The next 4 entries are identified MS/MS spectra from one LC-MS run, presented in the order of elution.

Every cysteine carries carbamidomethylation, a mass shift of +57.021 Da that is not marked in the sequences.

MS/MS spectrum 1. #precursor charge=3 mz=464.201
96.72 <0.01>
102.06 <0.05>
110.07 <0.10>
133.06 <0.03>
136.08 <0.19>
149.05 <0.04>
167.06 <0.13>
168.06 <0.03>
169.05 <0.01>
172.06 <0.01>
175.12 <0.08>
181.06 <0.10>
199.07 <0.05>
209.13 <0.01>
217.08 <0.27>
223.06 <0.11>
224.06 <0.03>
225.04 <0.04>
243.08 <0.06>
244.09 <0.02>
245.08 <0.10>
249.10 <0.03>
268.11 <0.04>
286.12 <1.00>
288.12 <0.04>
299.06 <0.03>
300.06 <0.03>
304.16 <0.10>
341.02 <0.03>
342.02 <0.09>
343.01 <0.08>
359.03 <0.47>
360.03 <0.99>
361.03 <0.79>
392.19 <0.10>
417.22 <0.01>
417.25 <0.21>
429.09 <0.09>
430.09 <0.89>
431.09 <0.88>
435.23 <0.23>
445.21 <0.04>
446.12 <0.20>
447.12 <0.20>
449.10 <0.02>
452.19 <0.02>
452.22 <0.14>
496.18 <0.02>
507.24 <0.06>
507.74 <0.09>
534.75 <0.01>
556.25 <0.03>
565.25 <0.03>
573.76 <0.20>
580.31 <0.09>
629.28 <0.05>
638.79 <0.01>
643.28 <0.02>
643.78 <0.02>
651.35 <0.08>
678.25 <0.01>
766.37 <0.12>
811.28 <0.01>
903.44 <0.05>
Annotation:
- y_1, 175.12
- y_2, 304.16
- y_3, 417.25
- y_3^2, 209.13
- y_4, 580.31
- y_5, 651.35
- y_6, 766.37
- y_7, 903.44
- y_7^2, 452.22
- y_9^2, 573.76
- b_2, 245.08
- b_7, 811.28
- y_8-18^2, 507.24
- y_8-17^2, 507.74
- y_9-17^2, 565.25
- y_10-18^2, 629.28
- a_2, 217.08
- int(QHDA), 452.19
- int(DQHD), 496.18
- imm E, 102.06
- imm H, 110.07
- imm Y, 136.08
Call: DEDQHDAYLER (confidence 0.99)
Formula: C57H83N17O24 | Calculated monoisotopic mass: 1389.5797 Da | Taxon: Homo sapiens

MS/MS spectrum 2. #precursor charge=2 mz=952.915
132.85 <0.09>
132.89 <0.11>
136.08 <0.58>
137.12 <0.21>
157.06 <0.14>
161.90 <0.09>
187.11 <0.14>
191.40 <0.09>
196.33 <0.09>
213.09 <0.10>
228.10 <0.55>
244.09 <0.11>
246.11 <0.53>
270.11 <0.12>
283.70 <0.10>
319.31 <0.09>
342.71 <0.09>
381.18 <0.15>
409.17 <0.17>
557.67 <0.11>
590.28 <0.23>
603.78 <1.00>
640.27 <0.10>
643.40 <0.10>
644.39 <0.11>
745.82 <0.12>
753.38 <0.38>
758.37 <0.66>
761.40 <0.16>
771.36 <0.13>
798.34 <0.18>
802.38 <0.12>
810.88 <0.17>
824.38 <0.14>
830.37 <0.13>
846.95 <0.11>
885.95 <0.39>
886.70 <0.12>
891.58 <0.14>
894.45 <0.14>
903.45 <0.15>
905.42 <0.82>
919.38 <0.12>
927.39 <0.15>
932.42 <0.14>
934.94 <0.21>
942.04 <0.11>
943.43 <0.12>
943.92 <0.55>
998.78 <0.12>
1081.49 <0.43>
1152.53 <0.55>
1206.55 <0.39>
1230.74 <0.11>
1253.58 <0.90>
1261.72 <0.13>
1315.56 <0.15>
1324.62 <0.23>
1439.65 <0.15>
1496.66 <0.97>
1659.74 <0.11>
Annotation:
- y_7, 590.28
- y_9, 758.37
- y_12, 1081.49
- y_13, 1152.53
- y_14, 1253.58
- y_15, 1324.62
- y_16, 1439.65
- y_17, 1496.66
- y_18, 1659.74
- y_18^2, 830.37
- b_3, 246.11
- b_4, 409.17
- b_14, 1315.56
- b_2-18, 157.06
- b_3-18, 228.10
- b_18-18^2, 798.34
- a_4, 381.18
- p-18^2, 943.92
- int(SV), 187.11
- int(GDA), 244.09
- imm Y, 136.08
Call: SSAYGDATAEGHPAGPGSVSS (confidence 0.90)
Formula: C78H117N23O33 | Calculated monoisotopic mass: 1903.8184 Da | Taxon: Homo sapiens

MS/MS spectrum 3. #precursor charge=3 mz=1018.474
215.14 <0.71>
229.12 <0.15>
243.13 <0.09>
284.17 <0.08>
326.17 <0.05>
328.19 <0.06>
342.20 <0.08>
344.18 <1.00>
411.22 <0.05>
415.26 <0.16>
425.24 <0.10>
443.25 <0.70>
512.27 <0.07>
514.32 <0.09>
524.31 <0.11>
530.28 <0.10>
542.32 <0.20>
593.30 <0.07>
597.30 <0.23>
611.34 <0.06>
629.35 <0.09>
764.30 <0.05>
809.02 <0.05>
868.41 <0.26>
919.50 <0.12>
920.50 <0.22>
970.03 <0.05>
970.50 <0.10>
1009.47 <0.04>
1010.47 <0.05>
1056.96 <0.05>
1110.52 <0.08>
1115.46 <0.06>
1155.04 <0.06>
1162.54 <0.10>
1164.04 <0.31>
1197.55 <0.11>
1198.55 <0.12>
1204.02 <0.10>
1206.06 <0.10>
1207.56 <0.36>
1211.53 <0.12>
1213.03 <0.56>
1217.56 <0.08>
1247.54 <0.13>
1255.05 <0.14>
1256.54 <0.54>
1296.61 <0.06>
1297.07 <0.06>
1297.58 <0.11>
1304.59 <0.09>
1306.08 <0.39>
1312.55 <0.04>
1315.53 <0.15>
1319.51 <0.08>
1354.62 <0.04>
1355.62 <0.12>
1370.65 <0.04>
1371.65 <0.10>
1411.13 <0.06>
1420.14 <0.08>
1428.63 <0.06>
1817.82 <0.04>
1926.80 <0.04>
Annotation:
- y_18, 1926.80
- y_20^2, 1056.96
- y_23^2, 1213.03
- y_24^2, 1256.54
- y_25^2, 1306.08
- y_26^2, 1355.62
- y_27^2, 1420.14
- b_2, 215.14
- b_3, 344.18
- b_4, 443.25
- b_5, 542.32
- b_6, 629.35
- y_11-18, 1297.58
- y_23-18^2, 1204.02
- y_24-18^2, 1247.54
- y_25-18^2, 1297.07
- y_27-18^2, 1411.13
- b_3-18, 326.17
- b_4-18, 425.24
- b_5-18, 524.31
- b_6-18, 611.34
- int(EV), 229.12
- int(LE), 243.13
Call: TLEVVSPSQSVTGSAGHTPYYQ(deam)SPTDEKS (confidence 0.85) / TLEVVSPSQ(deam)SVTGSAGHTPYYQSPTDEKS (confidence 0.05)
Formula: C131H201N33O51 | Calculated monoisotopic mass: 3052.4149 Da | Taxon: Homo sapiens

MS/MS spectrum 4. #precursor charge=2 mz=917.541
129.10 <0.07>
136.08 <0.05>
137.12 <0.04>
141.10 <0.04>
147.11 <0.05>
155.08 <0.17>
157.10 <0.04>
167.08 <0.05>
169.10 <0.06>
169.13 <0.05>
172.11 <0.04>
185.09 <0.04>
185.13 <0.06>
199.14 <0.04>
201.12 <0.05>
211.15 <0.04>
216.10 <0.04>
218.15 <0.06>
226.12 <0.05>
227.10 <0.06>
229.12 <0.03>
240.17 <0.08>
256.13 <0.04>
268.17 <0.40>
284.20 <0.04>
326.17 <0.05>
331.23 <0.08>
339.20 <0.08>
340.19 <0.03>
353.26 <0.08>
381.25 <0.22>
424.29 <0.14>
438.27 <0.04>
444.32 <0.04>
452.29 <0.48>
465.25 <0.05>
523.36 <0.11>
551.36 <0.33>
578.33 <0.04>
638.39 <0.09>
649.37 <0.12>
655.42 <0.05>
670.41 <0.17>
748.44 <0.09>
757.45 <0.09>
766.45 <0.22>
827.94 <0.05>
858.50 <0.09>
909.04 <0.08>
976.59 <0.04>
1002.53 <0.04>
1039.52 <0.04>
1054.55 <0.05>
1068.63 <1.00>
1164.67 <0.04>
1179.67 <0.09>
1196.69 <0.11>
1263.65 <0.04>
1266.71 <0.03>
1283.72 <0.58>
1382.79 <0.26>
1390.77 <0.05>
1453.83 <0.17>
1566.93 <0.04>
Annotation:
- y_1, 147.11
- y_2, 218.15
- y_3, 331.23
- y_4, 444.32
- y_6, 670.41
- y_7, 757.45
- y_8, 858.50
- y_10, 1068.63
- y_11, 1196.69
- y_12, 1283.72
- y_13, 1382.79
- y_14, 1453.83
- b_2, 155.08
- b_3, 268.17
- b_4, 381.25
- b_5, 452.29
- b_6, 551.36
- b_7, 638.39
- b_8, 766.45
- b_10, 976.59
- b_12, 1164.67
- b_14, 1390.77
- y_1-18, 129.10
- y_2-17, 201.12
- y_11-17, 1179.67
- y_12-17, 1266.71
- b_8-18, 748.44
- a_3, 240.17
- a_4, 353.26
- a_5, 424.29
- a_6, 523.36
- int(SP-28), 157.10
- int(SP-18), 167.08
- int(SP), 185.09
- int(LA), 185.13
- int(PI), 211.15
- int(SQ), 216.10
- int(QP), 226.12
- int(PE), 227.10
- int(GIL), 284.20
- int(QPI), 339.20
- int(PEI), 340.19
Call: PGILAVSQPITSPEILAK (confidence 0.99)
Formula: C84H144N20O25 | Calculated monoisotopic mass: 1833.0612 Da | Taxon: Homo sapiens

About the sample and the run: organism=Homo sapiens. Experimental condition: strain: U2OS; material: cells; time: 2 h; extract: TiO2 phosphopeptide enrichment; method: SILAC; Q Exactive; fraction: TiO2 round 2, SCX fraction 02. Fragmentation technique: HCD.